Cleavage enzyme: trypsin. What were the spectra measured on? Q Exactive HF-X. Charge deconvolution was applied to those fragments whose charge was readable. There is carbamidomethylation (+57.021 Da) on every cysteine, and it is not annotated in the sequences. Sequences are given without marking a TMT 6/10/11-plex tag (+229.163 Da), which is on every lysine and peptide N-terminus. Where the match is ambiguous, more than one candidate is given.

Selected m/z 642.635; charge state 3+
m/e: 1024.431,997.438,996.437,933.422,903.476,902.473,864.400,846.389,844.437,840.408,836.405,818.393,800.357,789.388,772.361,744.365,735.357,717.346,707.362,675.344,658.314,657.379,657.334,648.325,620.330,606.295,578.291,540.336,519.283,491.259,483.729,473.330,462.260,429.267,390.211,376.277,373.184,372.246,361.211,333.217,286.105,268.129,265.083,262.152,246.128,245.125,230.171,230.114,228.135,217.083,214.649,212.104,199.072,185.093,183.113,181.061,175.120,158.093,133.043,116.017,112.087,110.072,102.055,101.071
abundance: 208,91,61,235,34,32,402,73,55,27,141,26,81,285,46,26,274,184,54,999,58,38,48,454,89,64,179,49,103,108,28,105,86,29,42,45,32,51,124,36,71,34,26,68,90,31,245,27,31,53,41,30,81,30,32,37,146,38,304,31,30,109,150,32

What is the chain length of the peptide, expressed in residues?
Peptide length = 15 residues.

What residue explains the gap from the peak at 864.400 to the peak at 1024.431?
Observed 160.031, residue mass 160.031, matched to cysteine (C) with carbamidomethylation.

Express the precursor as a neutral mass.
The expression (m/z − 1.00728) × 3 evaluates to 1924.883 Da.

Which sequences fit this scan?
MTGESECLNPSTQSR
Assignment confidence: confident, 99%
Alternative assignments: none in contention

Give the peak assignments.
ion	m/z
Q immonium	101.07
E immonium	102.06
R-NH3 immonium	112.09
C(cam) immonium	133.04
y1-NH3	158.09
y1	175.12
internal-PS	185.09
internal-ES-H2O	199.07
internal-NP	212.10
internal-ES	217.08
internal-LN	228.14
internal-TQ	230.11
intact tag	230.17
y2-NH3	245.13
y2	262.15
a1	333.22
b1	361.21
y3-NH3	373.18
y3	390.21
b2	462.26
y4	491.26
b3	519.28
y5	578.29
a4	620.33
b4	648.33
y6-H2O	657.33
y6-NH3	658.31
y6	675.34
a5	707.36
b5-H2O	717.35
b5	735.36
y7-NH3	772.36
y7	789.39
a6	836.41
b6-H2O	846.39
b6	864.40
y8	902.47
y8 M+1	903.48
a7	996.44
b7	1024.43

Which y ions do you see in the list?
y1, y2, y3, y4, y5, y6, y7 and y8.

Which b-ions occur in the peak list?
b1, b2, b3, b4, b5, b6 and b7.

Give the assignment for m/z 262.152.
m/z 262.152 is assigned as y2, that is, the last 2 residues (SR), charge 1+.

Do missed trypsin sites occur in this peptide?
Count: 0.